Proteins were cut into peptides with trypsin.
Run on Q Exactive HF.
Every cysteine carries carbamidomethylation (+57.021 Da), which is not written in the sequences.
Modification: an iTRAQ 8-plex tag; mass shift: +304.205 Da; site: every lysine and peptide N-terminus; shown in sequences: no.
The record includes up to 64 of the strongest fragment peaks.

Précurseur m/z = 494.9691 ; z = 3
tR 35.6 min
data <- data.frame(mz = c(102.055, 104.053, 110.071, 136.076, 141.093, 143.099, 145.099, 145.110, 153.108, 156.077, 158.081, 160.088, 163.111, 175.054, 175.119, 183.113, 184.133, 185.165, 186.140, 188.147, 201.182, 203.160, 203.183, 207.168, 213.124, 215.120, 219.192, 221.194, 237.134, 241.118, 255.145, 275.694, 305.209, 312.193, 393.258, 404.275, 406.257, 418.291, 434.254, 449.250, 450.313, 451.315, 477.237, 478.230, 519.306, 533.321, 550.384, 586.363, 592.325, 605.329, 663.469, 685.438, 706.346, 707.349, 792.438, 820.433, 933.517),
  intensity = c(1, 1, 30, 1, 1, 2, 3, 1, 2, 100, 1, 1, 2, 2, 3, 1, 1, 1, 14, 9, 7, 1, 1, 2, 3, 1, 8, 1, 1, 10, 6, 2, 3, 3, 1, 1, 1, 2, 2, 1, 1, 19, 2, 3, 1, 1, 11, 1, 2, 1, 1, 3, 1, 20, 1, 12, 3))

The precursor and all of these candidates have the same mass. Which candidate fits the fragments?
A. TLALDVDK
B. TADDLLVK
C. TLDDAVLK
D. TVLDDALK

TADDLLVK, listed as B.

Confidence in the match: very strong
Peak annotations: 275.694 [y2(2+)], 305.209 [intact tag], 406.257 [b1], 451.315 [y1], 550.384 [y2], 592.325 [b3], 663.469 [y3], 707.349 [b4], 792.438 [a5], 820.433 [b5], 933.517 [b6]